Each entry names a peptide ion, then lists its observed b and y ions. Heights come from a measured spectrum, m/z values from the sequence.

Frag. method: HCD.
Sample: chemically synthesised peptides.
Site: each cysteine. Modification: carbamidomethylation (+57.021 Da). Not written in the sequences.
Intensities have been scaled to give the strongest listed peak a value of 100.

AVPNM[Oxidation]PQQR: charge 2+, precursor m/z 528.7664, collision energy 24
171.113 4 b2
443.714 100 y7^2+
528.289 4 y4
529.244 1 b5
675.324 2 y5
886.420 11 y7

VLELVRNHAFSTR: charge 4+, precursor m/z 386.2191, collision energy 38
175.119 91 y1
213.160 10 b2
276.167 17 y2
359.685 6 y6^2+
363.199 53 y3
416.707 3 y7^2+
494.757 13 y8^2+
510.267 100 y4
544.291 34 y9^2+
581.304 70 y5
600.833 70 y10^2+
665.355 59 y11^2+
718.363 15 y6
824.499 4 b7
832.406 23 y7

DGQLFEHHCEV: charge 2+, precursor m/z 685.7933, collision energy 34
118.086 3 y1
173.056 36 b2
247.129 7 y2
301.114 100 b3
407.159 16 y3
414.198 19 b4
479.198 4 y7^2+
482.717 4 b8^2+
535.740 8 y8^2+
544.218 55 y4
562.733 7 b9^2+
599.769 1 y9^2+
627.254 10 b10^2+
628.280 8 y10^2+
681.277 27 y5
690.309 1 b6
810.320 13 y6
827.368 6 b7
957.388 31 y7
964.427 5 b8
1070.472 16 y8